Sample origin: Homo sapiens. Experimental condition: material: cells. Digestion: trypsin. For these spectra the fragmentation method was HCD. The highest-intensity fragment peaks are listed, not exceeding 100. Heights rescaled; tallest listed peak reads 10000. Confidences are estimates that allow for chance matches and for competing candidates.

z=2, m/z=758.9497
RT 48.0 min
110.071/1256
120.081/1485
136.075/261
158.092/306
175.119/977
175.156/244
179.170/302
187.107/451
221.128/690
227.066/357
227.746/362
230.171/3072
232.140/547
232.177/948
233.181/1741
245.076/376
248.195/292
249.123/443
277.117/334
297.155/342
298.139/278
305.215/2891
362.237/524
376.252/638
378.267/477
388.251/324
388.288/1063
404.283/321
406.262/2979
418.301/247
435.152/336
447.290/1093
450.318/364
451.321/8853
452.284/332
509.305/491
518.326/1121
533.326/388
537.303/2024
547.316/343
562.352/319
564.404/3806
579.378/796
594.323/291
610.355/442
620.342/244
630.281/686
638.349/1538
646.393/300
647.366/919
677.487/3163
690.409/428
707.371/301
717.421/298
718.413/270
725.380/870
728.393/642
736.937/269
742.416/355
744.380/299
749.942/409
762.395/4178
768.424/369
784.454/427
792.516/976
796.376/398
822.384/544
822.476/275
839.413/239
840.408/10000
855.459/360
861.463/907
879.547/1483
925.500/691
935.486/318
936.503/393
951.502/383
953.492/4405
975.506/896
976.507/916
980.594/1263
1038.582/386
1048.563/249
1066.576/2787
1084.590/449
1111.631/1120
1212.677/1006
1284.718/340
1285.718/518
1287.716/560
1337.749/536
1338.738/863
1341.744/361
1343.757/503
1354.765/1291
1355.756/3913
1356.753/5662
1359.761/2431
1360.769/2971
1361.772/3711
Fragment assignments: y1+ (451.32), y2+ (564.40), y3+ (677.49), y4+ (792.52), y5+ (879.55), y6+ (980.59), y7+ (1111.63), b1+ (406.26), b2+ (537.30), b3+ (638.35), b4+ (725.38), b5+ (840.41), b6+ (953.49), b7+ (1066.58), y4-NH3++ (388.25), y7-H2O++ (547.32), b3-H2O+ (620.34), b4-H2O+ (707.37), b6-H2O+ (935.49), b7-H2O+ (1048.56), a1+ (378.27), a2+ (509.31), a3+ (610.36), a6+ (925.50), a7+ (1038.58), p-H2O++ (749.94), MTSD internal (435.15), tag ion (305.22)
Interpretation: [TMTpro]-TMTSDILK[TMTpro]
P(correct): 99%
Mods: a TMTpro tag on the N-terminus and a TMTpro tag on K8
Theoretical neutral mass: 1515.8828 Da
Mass error: +1.4 ppm
Share of listed intensity explained: 46%
Bond coverage: 7 of 7
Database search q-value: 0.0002
From protein: Mitotic spindle assembly checkpoint protein MAD2B (MAD2L2, Q9UI95)
Position in protein: 191-198